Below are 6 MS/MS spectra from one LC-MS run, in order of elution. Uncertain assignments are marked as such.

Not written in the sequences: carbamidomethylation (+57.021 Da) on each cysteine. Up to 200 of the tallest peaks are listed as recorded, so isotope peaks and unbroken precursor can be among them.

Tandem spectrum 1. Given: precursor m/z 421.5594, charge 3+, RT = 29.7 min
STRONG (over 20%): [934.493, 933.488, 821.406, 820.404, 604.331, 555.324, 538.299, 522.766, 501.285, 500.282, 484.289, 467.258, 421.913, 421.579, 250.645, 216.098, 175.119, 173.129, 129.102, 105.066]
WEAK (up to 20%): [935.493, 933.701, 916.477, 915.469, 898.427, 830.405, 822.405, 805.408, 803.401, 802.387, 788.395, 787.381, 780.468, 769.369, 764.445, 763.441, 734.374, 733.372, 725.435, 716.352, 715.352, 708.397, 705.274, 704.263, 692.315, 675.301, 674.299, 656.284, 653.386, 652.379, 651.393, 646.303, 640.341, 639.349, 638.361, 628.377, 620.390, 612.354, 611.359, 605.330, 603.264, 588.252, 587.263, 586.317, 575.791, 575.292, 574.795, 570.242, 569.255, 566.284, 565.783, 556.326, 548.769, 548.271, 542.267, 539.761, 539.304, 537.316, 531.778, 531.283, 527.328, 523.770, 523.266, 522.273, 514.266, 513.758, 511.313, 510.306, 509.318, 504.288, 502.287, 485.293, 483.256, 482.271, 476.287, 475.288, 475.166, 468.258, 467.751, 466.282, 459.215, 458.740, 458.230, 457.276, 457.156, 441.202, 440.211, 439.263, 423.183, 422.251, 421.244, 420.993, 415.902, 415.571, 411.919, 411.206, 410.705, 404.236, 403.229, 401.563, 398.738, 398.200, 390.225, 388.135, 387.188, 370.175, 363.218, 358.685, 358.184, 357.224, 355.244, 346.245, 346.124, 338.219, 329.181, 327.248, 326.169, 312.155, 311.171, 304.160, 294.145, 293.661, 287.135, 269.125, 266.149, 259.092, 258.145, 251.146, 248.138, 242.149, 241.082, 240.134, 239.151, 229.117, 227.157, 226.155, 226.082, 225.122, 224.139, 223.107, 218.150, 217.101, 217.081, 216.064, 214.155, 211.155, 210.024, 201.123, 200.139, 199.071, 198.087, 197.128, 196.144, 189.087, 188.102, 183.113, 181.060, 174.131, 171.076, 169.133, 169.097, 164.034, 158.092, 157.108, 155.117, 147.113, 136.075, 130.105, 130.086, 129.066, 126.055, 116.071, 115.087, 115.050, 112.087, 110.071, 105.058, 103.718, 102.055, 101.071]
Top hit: ISQLSEEEKAK picked at isotope +1 [high]
Mods: none | Molecular formula: C53H92N14O21
Assigned peaks:
mz,ion
147.113,y1
218.150,y2
346.245,y3
475.288,y4
604.331,y5
733.372,y6
820.404,y7
410.705,y7^2
933.488,y8
574.795,y10^2
201.123,b2
329.181,b3
787.381,b7
522.766,b9^2
129.102,y1-18
130.086,y1-17
200.139,y2-18
457.276,y4-18
586.317,y5-18
293.661,y5-18^2
358.184,y6-18^2
802.387,y7-18
915.469,y8-18
522.273,y9-18^2
565.783,y10-18^2
566.284,y10-17^2
183.113,b2-18
311.171,b3-18
312.155,b3-17
769.369,b7-18
513.758,b9-18^2
173.129,a2
346.124,SEE internal
387.188,EEK internal
388.135,EEE internal
475.166,SEEE internal
101.071,imm(Q)
102.055,imm(E)
130.105,y1-18 iso1
174.131,a2 iso1
358.685,y6-18^2 iso1
411.206,y7^2 iso1
476.287,y4 iso1
523.266,b9^2 iso1
523.770,b9^2 iso2
575.292,y10^2 iso1
575.791,y10^2 iso2
605.330,y5 iso1
734.374,y6 iso1
821.406,y7 iso1
822.405,y7 iso2
916.477,y8-18 iso1
934.493,y8 iso1
935.493,y8 iso2

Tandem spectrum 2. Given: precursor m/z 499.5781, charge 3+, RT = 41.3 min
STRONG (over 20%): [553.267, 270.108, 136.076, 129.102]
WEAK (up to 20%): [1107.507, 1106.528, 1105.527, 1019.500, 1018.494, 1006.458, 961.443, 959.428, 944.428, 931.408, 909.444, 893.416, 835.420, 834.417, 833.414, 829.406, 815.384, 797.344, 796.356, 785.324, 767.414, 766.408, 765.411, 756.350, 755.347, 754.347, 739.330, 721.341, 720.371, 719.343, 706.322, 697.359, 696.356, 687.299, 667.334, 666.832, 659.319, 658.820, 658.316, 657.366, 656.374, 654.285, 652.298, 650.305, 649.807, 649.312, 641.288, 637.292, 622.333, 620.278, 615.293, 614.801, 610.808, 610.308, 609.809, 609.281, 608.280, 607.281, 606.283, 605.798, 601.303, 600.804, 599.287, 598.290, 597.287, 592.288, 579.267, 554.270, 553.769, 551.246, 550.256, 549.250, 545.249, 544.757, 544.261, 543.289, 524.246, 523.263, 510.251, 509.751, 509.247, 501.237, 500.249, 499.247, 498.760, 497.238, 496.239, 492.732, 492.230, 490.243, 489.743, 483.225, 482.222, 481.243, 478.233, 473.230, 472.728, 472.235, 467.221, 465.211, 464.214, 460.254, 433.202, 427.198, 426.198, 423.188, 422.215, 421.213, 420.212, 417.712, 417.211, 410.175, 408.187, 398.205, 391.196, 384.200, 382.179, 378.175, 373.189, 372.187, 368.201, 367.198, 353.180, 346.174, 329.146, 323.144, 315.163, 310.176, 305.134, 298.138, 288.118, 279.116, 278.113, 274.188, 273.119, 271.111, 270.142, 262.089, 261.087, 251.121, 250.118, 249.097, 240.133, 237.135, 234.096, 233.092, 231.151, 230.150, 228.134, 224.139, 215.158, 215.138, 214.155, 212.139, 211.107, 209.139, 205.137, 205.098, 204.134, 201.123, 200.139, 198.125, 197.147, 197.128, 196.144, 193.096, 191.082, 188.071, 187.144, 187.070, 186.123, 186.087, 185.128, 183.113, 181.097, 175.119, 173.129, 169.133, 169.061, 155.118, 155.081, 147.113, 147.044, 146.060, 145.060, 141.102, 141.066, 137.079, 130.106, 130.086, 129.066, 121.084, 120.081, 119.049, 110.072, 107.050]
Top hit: YNLSGQHVTEGYK picked at isotope +1 [high]
Mods: none | Molecular formula: C66H98N18O22
Assigned peaks:
mz,ion
147.113,y1
310.176,y2
367.198,y3
496.239,y4
597.287,y5
696.356,y6
833.414,y7
417.211,y7^2
481.243,y8^2
1018.494,y9
509.751,y9^2
1105.527,y10
553.267,y10^2
609.809,y11^2
666.832,y12^2
278.113,b2
391.196,b3
478.233,b4
129.102,y1-18
130.086,y1-17
472.235,y8-18^2
472.728,y8-17^2
501.237,y9-17^2
544.261,y10-18^2
600.804,y11-18^2
658.316,y12-17^2
261.087,b2-17
492.230,b9-17^2
250.118,a2
499.247,precursor^3
145.060,SG internal
169.061,EG-18 internal
173.129,LS-28 internal
183.113,LS-18 internal
186.087,GQ internal
187.070,EG internal
200.139,NL-28 internal
201.123,LS internal
209.139,HV-28 internal
228.134,NL internal
237.135,HV internal
270.108,TEG-18 internal
273.119,SGQ internal
288.118,TEG internal
315.163,NLS internal
323.144,GQH internal
372.187,NLSG internal
410.175,SGQH internal
422.215,GQHV internal
110.072,imm(H)
136.076,imm(Y)
130.106,y1-18 iso1
137.079,imm(Y) iso1
251.121,a2 iso1
262.089,b2-17 iso1
271.111,TEG-18 internal iso1
279.116,b2 iso1
368.201,y3 iso1
417.712,y7^2 iso1
473.230,y8-17^2 iso1
492.732,b9-17^2 iso1
497.238,y4 iso1
510.251,y9^2 iso1
553.769,y10^2 iso1
554.270,y10^2 iso2
598.290,y5 iso1
601.303,y11-18^2 iso1
610.308,y11^2 iso1
610.808,y11^2 iso2
658.820,y12-17^2 iso1
659.319,y12-17^2 iso2
667.334,y12^2 iso1
697.359,y6 iso1
834.417,y7 iso1
835.420,y7 iso2
1019.500,y9 iso1
1106.528,y10 iso1

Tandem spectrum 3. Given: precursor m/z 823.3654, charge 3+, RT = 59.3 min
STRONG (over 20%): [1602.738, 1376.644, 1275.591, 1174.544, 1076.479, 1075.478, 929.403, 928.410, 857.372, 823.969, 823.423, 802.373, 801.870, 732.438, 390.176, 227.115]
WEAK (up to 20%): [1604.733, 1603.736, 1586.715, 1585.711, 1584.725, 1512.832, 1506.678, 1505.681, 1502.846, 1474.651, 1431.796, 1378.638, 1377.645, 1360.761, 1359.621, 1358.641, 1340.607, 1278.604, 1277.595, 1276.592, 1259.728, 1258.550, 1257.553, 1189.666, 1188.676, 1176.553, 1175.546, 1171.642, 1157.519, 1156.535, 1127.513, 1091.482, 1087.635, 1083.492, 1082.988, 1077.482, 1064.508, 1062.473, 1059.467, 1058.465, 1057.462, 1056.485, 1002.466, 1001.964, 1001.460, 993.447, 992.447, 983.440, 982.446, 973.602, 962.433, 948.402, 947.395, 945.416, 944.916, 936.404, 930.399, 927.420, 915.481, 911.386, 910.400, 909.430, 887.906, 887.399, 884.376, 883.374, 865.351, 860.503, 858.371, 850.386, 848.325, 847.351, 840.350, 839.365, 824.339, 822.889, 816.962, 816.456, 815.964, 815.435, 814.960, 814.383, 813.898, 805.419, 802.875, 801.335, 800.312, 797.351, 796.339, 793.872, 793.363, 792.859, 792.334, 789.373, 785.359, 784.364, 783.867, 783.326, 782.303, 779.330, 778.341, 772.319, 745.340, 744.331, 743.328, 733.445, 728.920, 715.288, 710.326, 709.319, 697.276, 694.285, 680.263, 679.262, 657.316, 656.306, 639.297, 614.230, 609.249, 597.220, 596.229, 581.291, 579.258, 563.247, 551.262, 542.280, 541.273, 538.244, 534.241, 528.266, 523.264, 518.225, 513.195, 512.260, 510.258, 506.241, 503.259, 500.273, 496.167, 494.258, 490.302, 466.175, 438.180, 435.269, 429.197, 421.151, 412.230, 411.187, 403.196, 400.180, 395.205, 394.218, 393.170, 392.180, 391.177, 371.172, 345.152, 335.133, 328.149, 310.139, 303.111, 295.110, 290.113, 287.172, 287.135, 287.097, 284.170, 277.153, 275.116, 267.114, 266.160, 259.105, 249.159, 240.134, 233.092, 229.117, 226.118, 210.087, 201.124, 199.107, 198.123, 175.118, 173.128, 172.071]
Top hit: GGGMYIDGNPETTVFANSDEQHK picked at isotope +1 [high]
Mods: none | Molecular formula: C104H155N29O39S
Assigned peaks:
mz,ion
284.170,y2
412.230,y3
541.273,y4
656.306,y5
743.328,y6
857.372,y7
928.410,y8
1075.478,y9
538.244,y9^2
1174.544,y10
1275.591,y11
1376.644,y12
1505.681,y13
1602.738,y14
801.870,y14^2
887.399,y16^2
944.916,y17^2
1001.460,y18^2
1082.988,y19^2
172.071,b3
303.111,b4
466.175,b5
579.258,b6
694.285,b7
865.351,b9
266.160,y2-18
394.218,y3-18
395.205,y3-17
523.264,y4-18
839.365,y7-18
840.350,y7-17
910.400,y8-18
911.386,y8-17
1057.462,y9-18
1156.535,y10-18
1157.519,y10-17
1358.641,y12-18
1359.621,y12-17
1584.725,y14-18
1585.711,y14-17
792.859,y14-18^2
850.386,y15-17^2
936.404,y17-17^2
992.447,y18-18^2
848.325,b9-17
275.116,a4
438.180,a5
551.262,a6
173.128,TV-28 internal
201.124,TV internal
229.117,ID internal
249.159,YI-28 internal
267.114,MY-28 internal
277.153,YI internal
287.097,DGN internal
295.110,MY internal
310.139,PET-18 internal
328.149,PET internal
392.180,YID internal
400.180,IDGN internal
429.197,PETT internal
528.266,PETTV internal
542.280,y4 iso1
744.331,y6 iso1
745.340,y6 iso2
793.363,y14-18^2 iso1
793.872,y14-18^2 iso2
802.373,y14^2 iso1
802.875,y14^2 iso2
858.371,y7 iso1
887.906,y16^2 iso1
945.416,y17^2 iso1
1001.964,y18^2 iso1
1002.466,y18^2 iso2
1058.465,y9-18 iso1
1059.467,y9-18 iso2
1076.479,y9 iso1
1077.482,y9 iso2
1083.492,y19^2 iso1
1175.546,y10 iso1
1176.553,y10 iso2
1276.592,y11 iso1
1277.595,y11 iso2
1278.604,y11 iso3
1377.645,y12 iso1
1378.638,y12 iso2
1506.678,y13 iso1
1586.715,y14-17 iso1
1603.736,y14 iso1
1604.733,y14 iso2

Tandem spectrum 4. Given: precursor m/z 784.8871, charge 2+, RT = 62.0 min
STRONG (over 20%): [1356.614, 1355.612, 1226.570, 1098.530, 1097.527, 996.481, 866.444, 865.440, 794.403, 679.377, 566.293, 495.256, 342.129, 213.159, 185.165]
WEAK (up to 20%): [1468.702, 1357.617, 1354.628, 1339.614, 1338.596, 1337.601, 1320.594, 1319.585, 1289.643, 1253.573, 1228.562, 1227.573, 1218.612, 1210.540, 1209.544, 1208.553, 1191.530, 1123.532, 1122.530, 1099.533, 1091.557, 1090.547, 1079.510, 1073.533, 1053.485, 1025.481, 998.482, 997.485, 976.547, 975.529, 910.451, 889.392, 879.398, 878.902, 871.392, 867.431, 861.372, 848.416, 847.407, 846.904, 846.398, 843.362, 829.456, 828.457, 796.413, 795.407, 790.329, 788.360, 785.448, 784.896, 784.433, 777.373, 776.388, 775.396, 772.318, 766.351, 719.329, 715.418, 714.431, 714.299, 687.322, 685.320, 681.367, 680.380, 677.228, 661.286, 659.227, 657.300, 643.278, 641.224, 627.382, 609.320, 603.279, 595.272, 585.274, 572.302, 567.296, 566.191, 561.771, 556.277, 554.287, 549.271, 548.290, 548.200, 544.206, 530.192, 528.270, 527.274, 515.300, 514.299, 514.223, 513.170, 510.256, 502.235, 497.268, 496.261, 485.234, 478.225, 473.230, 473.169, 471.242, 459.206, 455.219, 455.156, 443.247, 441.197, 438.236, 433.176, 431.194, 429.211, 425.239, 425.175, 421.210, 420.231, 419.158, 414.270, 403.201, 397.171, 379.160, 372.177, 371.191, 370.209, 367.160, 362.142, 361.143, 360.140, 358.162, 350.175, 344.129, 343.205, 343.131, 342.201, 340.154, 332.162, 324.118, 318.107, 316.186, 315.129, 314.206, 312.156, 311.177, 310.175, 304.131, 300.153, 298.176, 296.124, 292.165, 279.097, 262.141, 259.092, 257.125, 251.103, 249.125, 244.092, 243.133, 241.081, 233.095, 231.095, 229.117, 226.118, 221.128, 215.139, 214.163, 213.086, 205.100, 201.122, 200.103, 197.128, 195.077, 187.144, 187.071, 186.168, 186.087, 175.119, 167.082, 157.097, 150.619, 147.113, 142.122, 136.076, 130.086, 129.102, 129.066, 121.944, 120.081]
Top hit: VIEETMADIAGQYK picked at isotope +1 [high]
Mods: none | Molecular formula: C68H110N16O24S
Assigned peaks:
mz,ion
147.113,y1
310.175,y2
438.236,y3
495.256,y4
566.293,y5
679.377,y6
794.403,y7
865.440,y8
996.481,y9
1097.527,y10
549.271,y10^2
1226.570,y11
1355.612,y12
1468.702,y13
213.159,b2
342.201,b3
471.242,b4
889.392,b8
129.102,y1-18
130.086,y1-17
292.165,y2-18
421.210,y3-17
478.225,y4-17
776.388,y7-18
777.373,y7-17
848.416,y8-17
1079.510,y10-18
1208.553,y11-18
1209.544,y11-17
1337.601,y12-18
554.287,b5-18
685.320,b6-18
871.392,b8-18
185.165,a2
314.206,a3
443.247,a4
129.066,AG internal
186.087,GQ internal
187.071,AD internal
201.122,DI-28 internal
205.100,TM-28 internal
213.086,ET-18 internal
215.139,IE-28 internal
229.117,DI internal
231.095,ET internal
233.095,TM internal
241.081,EE-18 internal
243.133,IE internal
257.125,AGQ internal
259.092,EE internal
300.153,ADI internal
304.131,TMA internal
342.129,EET-18 internal
360.140,EET internal
370.209,IAGQ internal
371.191,ADIA internal
372.177,IEE internal
419.158,TMAD internal
431.194,MADI internal
433.176,ETMA internal
136.076,imm(Y)
186.168,a2 iso1
214.163,b2 iso1
311.177,y2 iso1
343.131,EET-18 internal iso1
343.205,b3 iso1
361.143,EET internal iso1
496.261,y4 iso1
497.268,y4 iso2
567.296,y5 iso1
680.380,y6 iso1
795.407,y7 iso1
796.413,y7 iso2
866.444,y8 iso1
997.485,y9 iso1
998.482,y9 iso2
1098.530,y10 iso1
1099.533,y10 iso2
1210.540,y11-17 iso1
1227.573,y11 iso1
1338.596,y12-18 iso1
1356.614,y12 iso1
1357.617,y12 iso2

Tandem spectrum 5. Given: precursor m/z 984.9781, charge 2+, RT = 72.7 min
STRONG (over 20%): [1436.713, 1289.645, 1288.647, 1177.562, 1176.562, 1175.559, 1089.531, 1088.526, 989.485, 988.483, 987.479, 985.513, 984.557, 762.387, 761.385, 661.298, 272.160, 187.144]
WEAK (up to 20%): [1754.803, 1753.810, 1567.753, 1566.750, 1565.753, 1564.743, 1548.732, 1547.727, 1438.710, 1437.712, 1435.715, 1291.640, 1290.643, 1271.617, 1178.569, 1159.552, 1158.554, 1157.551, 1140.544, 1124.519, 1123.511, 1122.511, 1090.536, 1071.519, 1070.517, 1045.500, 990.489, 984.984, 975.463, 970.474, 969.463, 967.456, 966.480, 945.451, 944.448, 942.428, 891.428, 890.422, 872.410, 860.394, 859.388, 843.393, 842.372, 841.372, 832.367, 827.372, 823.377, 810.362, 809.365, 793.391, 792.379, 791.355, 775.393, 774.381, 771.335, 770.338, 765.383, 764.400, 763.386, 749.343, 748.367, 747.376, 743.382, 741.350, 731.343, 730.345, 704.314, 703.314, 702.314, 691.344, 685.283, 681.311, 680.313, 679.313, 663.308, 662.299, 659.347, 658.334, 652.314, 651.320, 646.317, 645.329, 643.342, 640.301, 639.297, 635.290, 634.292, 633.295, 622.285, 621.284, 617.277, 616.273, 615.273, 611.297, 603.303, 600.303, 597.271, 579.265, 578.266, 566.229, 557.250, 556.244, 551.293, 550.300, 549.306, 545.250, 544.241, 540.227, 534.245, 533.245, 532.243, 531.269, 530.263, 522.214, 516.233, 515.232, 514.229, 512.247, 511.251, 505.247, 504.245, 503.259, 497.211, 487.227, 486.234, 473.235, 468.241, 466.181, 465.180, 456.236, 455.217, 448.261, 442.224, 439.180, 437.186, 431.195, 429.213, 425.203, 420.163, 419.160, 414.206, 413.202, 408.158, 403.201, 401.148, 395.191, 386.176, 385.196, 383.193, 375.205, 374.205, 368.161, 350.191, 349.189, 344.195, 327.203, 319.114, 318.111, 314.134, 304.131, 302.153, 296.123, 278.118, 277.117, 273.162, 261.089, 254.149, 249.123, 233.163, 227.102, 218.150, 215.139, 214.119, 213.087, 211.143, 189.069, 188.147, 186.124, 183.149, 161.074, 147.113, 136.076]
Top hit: TLGMEFISTPEPDTVMAK picked at isotope +2 [high]
Mods: none | Molecular formula: C86H139N19O29S2
Assigned peaks:
mz,ion
147.113,y1
218.150,y2
349.189,y3
448.261,y4
549.306,y5
761.385,y7
890.422,y8
987.479,y9
1088.526,y10
1175.559,y11
1288.647,y12
1435.715,y13
1564.743,y14
215.139,b2
272.160,b3
403.201,b4
532.243,b5
679.313,b6
646.317,y6-18
743.382,y7-18
872.410,y8-18
969.463,y9-18
1070.517,y10-18
1157.551,y11-18
1271.617,y12-17
1547.727,y14-17
254.149,b3-18
514.229,b5-18
661.298,b6-18
774.381,b7-18
187.144,a2
375.205,a4
504.245,a5
651.320,a6
975.463,precursor-17^2
161.074,GM-28 internal
189.069,GM internal
213.087,PD internal
227.102,PE internal
249.123,EF-28 internal
261.089,ME internal
277.117,EF internal
296.123,PDT-18 internal
302.153,LGM internal
314.134,PDT internal
318.111,GME internal
408.158,MEF internal
413.202,PDTV internal
425.203,TPEP internal
431.195,LGME internal
439.180,PEPD internal
465.180,GMEF internal
540.227,PEPDT internal
544.241,PDTVM internal
639.297,PEPDTV internal
188.147,a2 iso1
273.162,b3 iso1
278.118,EF internal iso1
319.114,GME internal iso1
350.191,y3 iso1
414.206,PDTV internal iso1
466.181,GMEF internal iso1
505.247,a5 iso1
515.232,b5-18 iso1
516.233,b5-18 iso2
533.245,b5 iso1
534.245,b5 iso2
640.301,PEPDTV internal iso1
662.299,b6-18 iso1
663.308,b6-18 iso2
680.313,b6 iso1
681.311,b6 iso2
762.387,y7 iso1
763.386,y7 iso2
891.428,y8 iso1
970.474,y9-18 iso1
988.483,y9 iso1
989.485,y9 iso2
990.489,y9 iso3
1071.519,y10-18 iso1
1089.531,y10 iso1
1090.536,y10 iso2
1158.554,y11-18 iso1
1159.552,y11-18 iso2
1176.562,y11 iso1
1177.562,y11 iso2
1178.569,y11 iso3
1289.645,y12 iso1
1290.643,y12 iso2
1291.640,y12 iso3
1436.713,y13 iso1
1437.712,y13 iso2
1438.710,y13 iso3
1548.732,y14-17 iso1
1565.753,y14 iso1
1566.750,y14 iso2
1567.753,y14 iso3

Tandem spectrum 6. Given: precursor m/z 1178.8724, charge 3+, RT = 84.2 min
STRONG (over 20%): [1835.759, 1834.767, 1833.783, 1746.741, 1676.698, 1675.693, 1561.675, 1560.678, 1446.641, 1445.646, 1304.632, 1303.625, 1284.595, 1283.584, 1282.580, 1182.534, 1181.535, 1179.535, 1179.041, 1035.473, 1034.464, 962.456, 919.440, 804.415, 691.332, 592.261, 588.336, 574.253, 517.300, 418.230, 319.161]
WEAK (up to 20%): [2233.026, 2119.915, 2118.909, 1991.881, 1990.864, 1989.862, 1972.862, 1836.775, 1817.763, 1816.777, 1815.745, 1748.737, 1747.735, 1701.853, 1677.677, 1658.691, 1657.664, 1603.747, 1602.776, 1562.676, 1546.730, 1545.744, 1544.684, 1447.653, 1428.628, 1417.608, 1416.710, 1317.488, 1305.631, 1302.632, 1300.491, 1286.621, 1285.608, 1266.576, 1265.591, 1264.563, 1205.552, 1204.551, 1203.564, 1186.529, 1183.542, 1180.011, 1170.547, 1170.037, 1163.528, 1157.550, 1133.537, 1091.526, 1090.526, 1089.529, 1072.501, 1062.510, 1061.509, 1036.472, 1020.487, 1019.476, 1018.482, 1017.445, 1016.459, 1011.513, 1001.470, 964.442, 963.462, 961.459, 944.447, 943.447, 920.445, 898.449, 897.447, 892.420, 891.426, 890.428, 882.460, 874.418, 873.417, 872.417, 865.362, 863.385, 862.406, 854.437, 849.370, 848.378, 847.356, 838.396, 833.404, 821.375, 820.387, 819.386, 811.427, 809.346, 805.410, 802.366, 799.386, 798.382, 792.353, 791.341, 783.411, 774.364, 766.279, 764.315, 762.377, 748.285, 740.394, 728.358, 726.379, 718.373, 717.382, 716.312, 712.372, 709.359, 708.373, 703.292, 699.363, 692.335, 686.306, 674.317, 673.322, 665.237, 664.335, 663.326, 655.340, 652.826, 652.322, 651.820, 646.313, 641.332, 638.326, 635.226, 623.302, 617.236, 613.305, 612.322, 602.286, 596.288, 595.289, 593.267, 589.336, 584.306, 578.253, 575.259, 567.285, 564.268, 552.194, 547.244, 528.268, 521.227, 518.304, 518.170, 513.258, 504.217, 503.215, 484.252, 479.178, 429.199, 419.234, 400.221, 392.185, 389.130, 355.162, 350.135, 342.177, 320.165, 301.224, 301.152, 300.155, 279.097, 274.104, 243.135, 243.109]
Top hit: ELYDAVQAAGANVLEGVSADDYTFDDSEAVVDGK picked at isotope +1 [medium]; ELYDAVQAAGAN[+0.9840]VLEGVSADDYTFDDSEAVVDGK [very low]
Assigned peaks, assuming the first:
mz,ion
319.161,y3
418.230,y4
517.300,y5
588.336,y6
717.382,y7
804.415,y8
919.440,y9
1034.464,y10
1181.535,y11
1282.580,y12
1445.646,y13
1560.678,y14
1675.693,y15
1746.741,y16
1833.783,y17
1989.862,y19
2118.909,y20
243.135,b2
521.227,b4
592.261,b5
691.332,b6
819.386,b7
890.428,b8
961.459,b9
1018.482,b10
1089.529,b11
1203.564,b12
1302.632,b13
301.152,y3-18
400.221,y4-18
699.363,y7-18
1016.459,y10-18
1017.445,y10-17
1163.528,y11-18
1264.563,y12-18
1428.628,y13-17
1658.691,y15-17
865.362,y16-17^2
1815.745,y17-18
503.215,b4-18
574.253,b5-18
673.322,b6-18
802.366,b7-17
872.417,b8-18
943.447,b9-18
944.447,b9-17
1001.470,b10-17
1072.501,b11-17
1186.529,b12-17
564.268,a5
243.109,GAN internal
274.104,SAD internal
279.097,YD internal
300.155,LEG internal
342.177,GANV internal
350.135,YDA internal
389.130,SADD internal
392.185,LYD internal
479.178,TFDD internal
320.165,y3 iso1
419.234,y4 iso1
504.217,b4-18 iso1
518.304,y5 iso1
575.259,b5-18 iso1
589.336,y6 iso1
593.267,b5 iso1
692.335,b6 iso1
820.387,b7 iso1
873.417,b8-18 iso1
874.418,b8-18 iso2
891.426,b8 iso1
920.445,y9 iso1
962.456,b9 iso1
963.462,b9 iso2
1035.473,y10 iso1
1036.472,y10 iso2
1090.526,b11 iso1
1091.526,b11 iso2
1182.534,y11 iso1
1183.542,y11 iso2
1283.584,y12 iso1
1284.595,y12 iso2
1285.608,y12 iso3
1303.625,b13 iso1
1304.632,b13 iso2
1305.631,b13 iso3
1446.641,y13 iso1
1447.653,y13 iso2
1561.675,y14 iso1
1562.676,y14 iso2
1676.698,y15 iso1
1747.735,y16 iso1
1748.737,y16 iso2
1990.864,y19 iso1
1991.881,y19 iso2
2119.915,y20 iso1

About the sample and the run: Sample species: Segatella baroniae B14. Experimental condition: strain: B14; material: cells; medium: M2-B. Protease: trypsin. Instrument: Q Exactive HF; fragmentation: HCD.